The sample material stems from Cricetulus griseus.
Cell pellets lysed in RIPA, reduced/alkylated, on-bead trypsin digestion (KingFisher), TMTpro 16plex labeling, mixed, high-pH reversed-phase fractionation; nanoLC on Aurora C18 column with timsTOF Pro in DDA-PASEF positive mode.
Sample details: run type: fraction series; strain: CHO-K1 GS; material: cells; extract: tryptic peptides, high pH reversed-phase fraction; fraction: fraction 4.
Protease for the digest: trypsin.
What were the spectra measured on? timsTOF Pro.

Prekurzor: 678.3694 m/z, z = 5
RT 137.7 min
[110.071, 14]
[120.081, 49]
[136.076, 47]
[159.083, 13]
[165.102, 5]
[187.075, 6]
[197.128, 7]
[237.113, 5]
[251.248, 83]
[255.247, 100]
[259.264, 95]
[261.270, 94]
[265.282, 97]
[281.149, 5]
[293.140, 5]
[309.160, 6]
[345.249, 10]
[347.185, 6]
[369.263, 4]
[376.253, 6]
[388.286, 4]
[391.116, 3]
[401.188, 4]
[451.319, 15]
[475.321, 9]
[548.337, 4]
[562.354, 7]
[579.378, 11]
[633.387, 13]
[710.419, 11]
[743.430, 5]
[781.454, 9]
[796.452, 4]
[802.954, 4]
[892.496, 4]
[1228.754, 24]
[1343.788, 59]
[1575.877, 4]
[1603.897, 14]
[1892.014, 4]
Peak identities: 120.081: F immonium | 136.076: Y immonium | 376.253: b1 | 451.319: y1 | 475.321: b2 | 562.354: y2-17 | 579.378: y2 | 633.387: b4 | 710.419: y3 | 781.454: y4 | 796.452: b5 | 892.496: y5-17 | 1228.754: b6 | 1343.788: b7 | 1603.897: b9
Top candidate: [+304.2071]-AVTGYK[+304.2071]DPYTGEQISLFQAMQK[+304.2071]
Assignment confidence: 99%
Explained intensity: 32%; Cleavages seen: 11 of 21; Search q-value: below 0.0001; Order not shown by the fragments: T3-G4, P8-Y9, T10-Q18